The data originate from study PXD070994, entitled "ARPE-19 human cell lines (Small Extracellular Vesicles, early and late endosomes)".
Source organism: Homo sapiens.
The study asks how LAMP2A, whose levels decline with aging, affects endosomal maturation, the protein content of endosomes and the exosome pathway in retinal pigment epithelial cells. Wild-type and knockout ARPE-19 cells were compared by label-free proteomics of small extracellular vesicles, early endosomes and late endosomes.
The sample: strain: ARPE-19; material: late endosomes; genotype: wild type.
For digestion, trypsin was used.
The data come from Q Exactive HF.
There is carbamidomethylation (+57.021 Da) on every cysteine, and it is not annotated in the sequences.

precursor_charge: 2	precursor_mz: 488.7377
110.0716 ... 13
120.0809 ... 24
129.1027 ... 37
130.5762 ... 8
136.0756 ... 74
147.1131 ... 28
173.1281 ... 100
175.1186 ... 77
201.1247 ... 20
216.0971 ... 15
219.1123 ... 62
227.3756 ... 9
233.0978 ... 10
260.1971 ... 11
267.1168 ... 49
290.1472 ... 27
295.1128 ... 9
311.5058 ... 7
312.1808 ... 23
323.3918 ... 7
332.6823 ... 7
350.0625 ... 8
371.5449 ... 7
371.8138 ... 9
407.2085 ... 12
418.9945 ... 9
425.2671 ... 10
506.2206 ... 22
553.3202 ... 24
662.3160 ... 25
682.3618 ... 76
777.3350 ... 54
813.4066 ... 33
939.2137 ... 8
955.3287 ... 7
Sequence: YMEQLHR (secure)
Modifications: none
Elemental formula: C42H65N13O12S
Calculated monoisotopic mass: 975.4596 Da
Share of listed intensity explained: 44%
Bond coverage: 6 of 6
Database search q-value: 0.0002
Source protein: Ubiquitin carboxyl-terminal hydrolase 46 (USP46, P62068)
Protein's organism: Homo sapiens
Measured neutral mass: 975.461 Da
Residues whose order the peaks leave open: none
Identified fragments:
110.0716 ... 13 immonium H
120.0809 ... 24 unassigned
129.1027 ... 37 unassigned
130.5762 ... 8 unassigned
136.0756 ... 74 immonium Y
147.1131 ... 28 unassigned
173.1281 ... 100 unassigned
175.1186 ... 77 y1
201.1247 ... 20 unassigned
216.0971 ... 15 unassigned
219.1123 ... 62 unassigned
227.3756 ... 9 unassigned
233.0978 ... 10 unassigned
260.1971 ... 11 unassigned
267.1168 ... 49 a2
290.1472 ... 27 unassigned
295.1128 ... 9 b2
311.5058 ... 7 unassigned
312.1808 ... 23 y2
323.3918 ... 7 unassigned
332.6823 ... 7 y5-H2O²⁺
350.0625 ... 8 unassigned
371.5449 ... 7 unassigned
371.8138 ... 9 unassigned
407.2085 ... 12 y6²⁺
418.9945 ... 9 unassigned
425.2671 ... 10 y3
506.2206 ... 22 unassigned
553.3202 ... 24 y4
662.3160 ... 25 unassigned
682.3618 ... 76 y5
777.3350 ... 54 unassigned
813.4066 ... 33 y6
939.2137 ... 8 unassigned
955.3287 ... 7 unassigned